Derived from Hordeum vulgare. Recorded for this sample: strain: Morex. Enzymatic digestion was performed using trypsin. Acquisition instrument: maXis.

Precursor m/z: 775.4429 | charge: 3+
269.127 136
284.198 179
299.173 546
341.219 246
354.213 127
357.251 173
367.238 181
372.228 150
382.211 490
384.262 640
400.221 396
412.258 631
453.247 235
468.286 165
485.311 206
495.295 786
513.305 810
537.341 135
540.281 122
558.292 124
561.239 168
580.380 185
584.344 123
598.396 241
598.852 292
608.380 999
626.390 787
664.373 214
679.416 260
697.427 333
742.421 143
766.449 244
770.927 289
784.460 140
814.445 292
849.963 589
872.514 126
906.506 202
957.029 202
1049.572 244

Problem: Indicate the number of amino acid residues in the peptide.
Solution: It has 23 residues.

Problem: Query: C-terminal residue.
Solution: Lysine (K)

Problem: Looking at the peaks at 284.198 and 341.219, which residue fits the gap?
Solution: The interval measures 57.021 and matches glycine (G), residue mass 57.021.

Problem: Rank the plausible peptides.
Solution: LLGGATIASGGVMPNIHQHLLPK
Confidence: near certain
Other contenders: none found

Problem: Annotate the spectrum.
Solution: 357.251 [y3] | 872.514 [y7] | 598.852 [y10^2] | 664.373 [y11^2] | 742.421 [y13^2] | 770.927 [y14^2] | 814.445 [y15^2] | 849.963 [y16^2] | 906.506 [y17^2] | 957.029 [y18^2] | 1049.572 [y21^2] | 284.198 [b3] | 341.219 [b4] | 412.258 [b5] | 513.305 [b6] | 626.390 [b7] | 697.427 [b8] | 784.460 [b9] | 495.295 [b6-18] | 608.380 [b7-18] | 679.416 [b8-18] | 766.449 [b9-18] | 384.262 [a5] | 485.311 [a6] | 598.396 [a7] | 299.173 [int LGGA]